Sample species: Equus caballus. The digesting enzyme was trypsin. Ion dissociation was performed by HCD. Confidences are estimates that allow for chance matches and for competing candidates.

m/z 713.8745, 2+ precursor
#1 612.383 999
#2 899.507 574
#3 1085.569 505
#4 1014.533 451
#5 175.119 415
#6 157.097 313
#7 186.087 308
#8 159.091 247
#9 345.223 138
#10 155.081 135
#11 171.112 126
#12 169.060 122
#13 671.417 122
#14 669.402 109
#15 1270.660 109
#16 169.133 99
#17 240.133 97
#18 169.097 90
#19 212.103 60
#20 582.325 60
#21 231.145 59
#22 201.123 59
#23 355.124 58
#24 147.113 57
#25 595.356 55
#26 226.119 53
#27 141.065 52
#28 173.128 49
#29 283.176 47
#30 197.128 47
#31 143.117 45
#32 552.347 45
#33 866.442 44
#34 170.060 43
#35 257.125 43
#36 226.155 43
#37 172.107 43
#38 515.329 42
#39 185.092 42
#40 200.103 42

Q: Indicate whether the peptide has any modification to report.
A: Negative.

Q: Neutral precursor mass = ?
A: 1425.734 Da, calculated as (m/z − 1.00728) × 2.

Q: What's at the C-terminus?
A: R, arginine.

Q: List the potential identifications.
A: GVGQADWTPGLGLR
Reliability: secure, 99%

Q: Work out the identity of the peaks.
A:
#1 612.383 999 y6
#2 899.507 574 y8
#3 1085.569 505 y10
#4 1014.533 451 y9
#5 175.119 415 y1
#6 157.097 313 b2
#7 186.087 308 GQ internal
#8 159.091 247 imm(W)
#9 345.223 138 y3
#10 155.081 135 PG internal
#11 171.112 126 GL internal
#12 169.060 122 ?
#13 671.417 122 ?
#14 669.402 109 ?
#15 1270.660 109 y12
#16 169.133 99 ?
#17 240.133 97 ?
#18 169.097 90 ?
#19 212.103 60 ?
#20 582.325 60 ?
#21 231.145 59 ?
#22 201.123 59 ?
#23 355.124 58 ?
#24 147.113 57 ?
#25 595.356 55 y6-17
#26 226.119 53 ?
#27 141.065 52 ?
#28 173.128 49 ?
#29 283.176 47 ?
#30 197.128 47 ?
#31 143.117 45 GL-28 internal
#32 552.347 45 ?
#33 866.442 44 ?
#34 170.060 43 ?
#35 257.125 43 GQA internal
#36 226.155 43 ?
#37 172.107 43 QA-28 internal
#38 515.329 42 y5
#39 185.092 42 ?
#40 200.103 42 QA internal

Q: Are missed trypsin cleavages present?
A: No, none.